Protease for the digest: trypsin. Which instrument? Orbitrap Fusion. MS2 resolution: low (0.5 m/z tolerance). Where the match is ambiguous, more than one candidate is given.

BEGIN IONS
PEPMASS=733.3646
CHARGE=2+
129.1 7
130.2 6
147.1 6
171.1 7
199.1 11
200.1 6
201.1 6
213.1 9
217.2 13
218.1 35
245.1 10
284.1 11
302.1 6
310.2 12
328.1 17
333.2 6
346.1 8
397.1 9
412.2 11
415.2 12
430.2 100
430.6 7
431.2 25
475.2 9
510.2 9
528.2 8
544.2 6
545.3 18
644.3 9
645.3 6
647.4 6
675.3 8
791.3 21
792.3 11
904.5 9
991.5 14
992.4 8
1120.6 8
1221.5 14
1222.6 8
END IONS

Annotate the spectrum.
[(129.1, "y1-H2O"), (147.1, "y1"), (217.2, "a2"), (218.1, "y2"), (245.1, "b2"), (328.1, "b3-H2O"), (333.2, "y3"), (346.1, "b3"), (412.2, "y4-H2O"), (430.2, "y4"), (475.2, "b4"), (528.2, "y5-NH3"), (544.2, "b5-H2O"), (545.3, "y5"), (644.3, "y6"), (647.4, "a6"), (675.3, "b6"), (791.3, "y7"), (792.3, "y7 iso1"), (904.5, "y8"), (991.5, "y9"), (992.4, "y9 iso1"), (1120.6, "y10"), (1221.5, "y11"), (1222.6, "y11 iso1")]

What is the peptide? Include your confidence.
FPTESLFVDPDAK - 99%

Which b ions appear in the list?
b2, b3, b4 and b6.

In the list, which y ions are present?
y1, y2, y3, y4, y5, y6, y7, y8, y9, y10 and y11.